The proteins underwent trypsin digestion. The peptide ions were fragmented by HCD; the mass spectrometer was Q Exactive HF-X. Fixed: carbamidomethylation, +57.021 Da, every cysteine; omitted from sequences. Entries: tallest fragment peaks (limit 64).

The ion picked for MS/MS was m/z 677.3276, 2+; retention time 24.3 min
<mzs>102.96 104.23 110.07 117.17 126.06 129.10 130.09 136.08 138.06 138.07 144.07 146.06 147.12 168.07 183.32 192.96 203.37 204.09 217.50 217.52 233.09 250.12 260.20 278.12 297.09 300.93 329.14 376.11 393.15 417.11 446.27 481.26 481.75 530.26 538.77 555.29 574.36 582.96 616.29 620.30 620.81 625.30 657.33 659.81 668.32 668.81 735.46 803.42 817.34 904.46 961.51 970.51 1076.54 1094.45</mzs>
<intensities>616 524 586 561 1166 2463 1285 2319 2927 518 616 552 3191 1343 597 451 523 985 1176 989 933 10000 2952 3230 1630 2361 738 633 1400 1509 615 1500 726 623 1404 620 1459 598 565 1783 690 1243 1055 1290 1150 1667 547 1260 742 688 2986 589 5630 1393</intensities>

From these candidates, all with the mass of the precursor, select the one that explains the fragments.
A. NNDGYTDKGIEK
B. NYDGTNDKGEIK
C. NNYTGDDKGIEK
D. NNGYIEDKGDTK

B, that is, NYDGTNDKGEIK.

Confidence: 0.99
Explained peaks: y_1 +K = 147.12 | y_2 +I = 260.20 | y_4 +GE = 446.27 | y_5 +K = 574.36 | y_7 +ND = 803.42 | y_9 +GT = 961.51 | y_9²⁺ = 481.26 | y_10 +D = 1076.54 | y_10²⁺ = 538.77 | y_11²⁺ +Y = 620.30 | b_2 +NY = 278.12 | b_3 +D = 393.15 | b_10 = 1094.45 | y_1-H2O = 129.10 | y_1-NH3 = 130.09 | y_10-NH3²⁺ = 530.26 | b_3-NH3 = 376.11 | a_2 = 250.12 | precursor-H2O²⁺ = 668.32 | precursor-NH3²⁺ = 668.81 | imm. Y = 136.08